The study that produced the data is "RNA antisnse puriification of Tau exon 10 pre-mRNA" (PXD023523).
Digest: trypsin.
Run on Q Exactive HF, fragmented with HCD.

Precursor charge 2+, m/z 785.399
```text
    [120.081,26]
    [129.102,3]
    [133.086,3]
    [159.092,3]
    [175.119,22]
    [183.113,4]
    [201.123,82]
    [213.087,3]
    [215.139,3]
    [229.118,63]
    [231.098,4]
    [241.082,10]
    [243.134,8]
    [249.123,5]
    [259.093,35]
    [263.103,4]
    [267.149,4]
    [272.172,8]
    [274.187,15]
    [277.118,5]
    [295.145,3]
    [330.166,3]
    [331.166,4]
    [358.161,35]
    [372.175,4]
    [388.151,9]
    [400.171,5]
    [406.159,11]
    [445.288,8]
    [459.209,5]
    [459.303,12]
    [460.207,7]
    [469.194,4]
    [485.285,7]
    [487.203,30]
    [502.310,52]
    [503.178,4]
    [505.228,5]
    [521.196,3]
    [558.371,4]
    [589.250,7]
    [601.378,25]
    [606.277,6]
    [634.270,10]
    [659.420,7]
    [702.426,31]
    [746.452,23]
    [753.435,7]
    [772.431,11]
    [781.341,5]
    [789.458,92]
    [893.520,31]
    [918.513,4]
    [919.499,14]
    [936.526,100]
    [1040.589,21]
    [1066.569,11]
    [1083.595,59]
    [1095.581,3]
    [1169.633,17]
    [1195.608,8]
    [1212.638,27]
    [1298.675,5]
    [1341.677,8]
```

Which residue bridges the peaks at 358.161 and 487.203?
A difference of 129.042 is observed; it matches glutamate (E), residue mass 129.043.

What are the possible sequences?
DLEEFFSTVGK(carb)VR (90%)

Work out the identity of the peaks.
936.526 y8; 789.458 y7; 201.123 a2; 229.118 b2; 1083.595 y9; 502.310 y4; 358.161 b3; 259.093 internal-EE; 702.426 y6; 487.203 b4; 1212.638 y10; 120.081 imm(F); 601.378 y5; 175.119 y1; 274.187 y2; 919.499 y8-NH3; 772.431 y7-NH3; 406.159 internal-EEF; 1066.569 y9-NH3; 241.082 internal-EE-H2O; 634.270 b5; 388.151 internal-EEF-H2O; 445.288 y3; 1341.677 y11; 1195.608 y10-NH3; 243.134 internal-LE; 485.285 y4-NH3; 606.277 a5; 249.123 internal-EF-CO; 277.118 internal-EF; 781.341 b6; 459.209 a4; 372.175 internal-LEE; 267.149 internal-FF-CO; 918.513 y8-H2O; 469.194 b4-H2O; 231.098 internal-EE-CO; 295.145 internal-FF; 330.166 a3; 215.139 internal-LE-CO

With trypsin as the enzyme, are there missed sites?
Missed sites: 0.